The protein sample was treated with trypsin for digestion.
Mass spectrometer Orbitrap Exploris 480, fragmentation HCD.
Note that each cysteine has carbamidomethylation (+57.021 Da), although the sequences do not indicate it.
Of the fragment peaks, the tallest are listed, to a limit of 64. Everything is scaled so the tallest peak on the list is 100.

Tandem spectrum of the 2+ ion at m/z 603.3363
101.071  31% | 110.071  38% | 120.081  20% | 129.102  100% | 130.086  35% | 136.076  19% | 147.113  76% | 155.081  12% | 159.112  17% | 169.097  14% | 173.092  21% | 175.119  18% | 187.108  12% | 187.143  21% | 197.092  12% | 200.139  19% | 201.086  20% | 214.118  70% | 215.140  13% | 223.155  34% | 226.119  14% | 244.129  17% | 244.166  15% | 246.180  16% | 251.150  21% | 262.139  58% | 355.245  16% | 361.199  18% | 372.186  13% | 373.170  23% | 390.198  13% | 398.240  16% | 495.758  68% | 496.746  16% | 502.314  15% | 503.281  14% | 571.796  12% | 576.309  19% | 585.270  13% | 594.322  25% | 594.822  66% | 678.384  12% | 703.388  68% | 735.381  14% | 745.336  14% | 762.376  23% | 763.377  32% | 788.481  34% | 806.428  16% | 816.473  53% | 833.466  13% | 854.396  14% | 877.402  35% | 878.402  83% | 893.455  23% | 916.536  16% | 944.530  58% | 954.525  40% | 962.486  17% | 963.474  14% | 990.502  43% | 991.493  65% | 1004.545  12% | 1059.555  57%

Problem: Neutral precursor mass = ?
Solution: 1204.658 Da [(m/z − 1.00728) × 2].

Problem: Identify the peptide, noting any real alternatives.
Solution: RVVFSNLQDK (0.99)

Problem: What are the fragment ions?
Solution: 129.102 [y1-H2O], 147.113 [y1], 703.388 [b6], 594.822 [parent-NH3++], 262.139 [y2], 944.530 [b8], 1059.555 [b9], 816.473 [b7], 130.086 [y1-NH3], 788.481 [a7], 101.071 [Q immonium], 373.170 [y3-NH3], 120.081 [F immonium], 244.129 [y2-H2O], 355.245 [b3], 916.536 [a8], 502.314 [b4], 503.281 [y4], 390.198 [y3], 372.186 [y3-H2O]

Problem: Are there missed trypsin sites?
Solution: The missed-cleavage count is 1, with no cut after R1.

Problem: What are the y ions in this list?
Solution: y1, y2, y3 and y4.

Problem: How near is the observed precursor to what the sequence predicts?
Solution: m/z (calc) = 603.3355; error = +1.3 ppm.